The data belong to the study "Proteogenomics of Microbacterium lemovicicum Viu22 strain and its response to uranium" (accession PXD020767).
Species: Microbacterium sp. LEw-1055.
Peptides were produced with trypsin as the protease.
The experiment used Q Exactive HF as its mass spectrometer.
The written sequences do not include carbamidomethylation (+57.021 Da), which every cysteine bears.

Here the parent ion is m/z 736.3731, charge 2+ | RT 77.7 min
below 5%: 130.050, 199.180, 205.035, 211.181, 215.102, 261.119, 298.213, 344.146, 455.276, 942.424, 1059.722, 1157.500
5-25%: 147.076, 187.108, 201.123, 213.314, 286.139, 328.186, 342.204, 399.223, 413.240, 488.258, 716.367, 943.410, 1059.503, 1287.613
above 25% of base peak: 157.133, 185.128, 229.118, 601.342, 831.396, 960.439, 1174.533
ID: ALIDVEDDIRANQ
Probability: 0.99
Modified residues: none; Theoretical neutral mass: 1470.7314 Da; Mass error: +0.1 ppm; Bonds covered: 10 of 12; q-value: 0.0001; Observed mass: 1470.732 Da; Residues whose order the peaks leave open: A1-L2, R10-A11
Annotated peaks:
y1	147.076
y2	261.119
y4	488.258
y5	601.342
y6	716.367
y7	831.396
y8	960.439
y9	1059.503
y10	1174.533
y11	1287.613
b2	185.128
b3	298.213
b4	413.240
y1-NH3	130.050
y8-H2O	942.424
y8-NH3	943.410
y10-NH3	1157.500
a2	157.133
int DV-CO	187.108
int ID-CO	201.123
int DV	215.102
int ID	229.118
int IDV	328.186
int LID	342.204
int DVE	344.146
int IRAN	455.276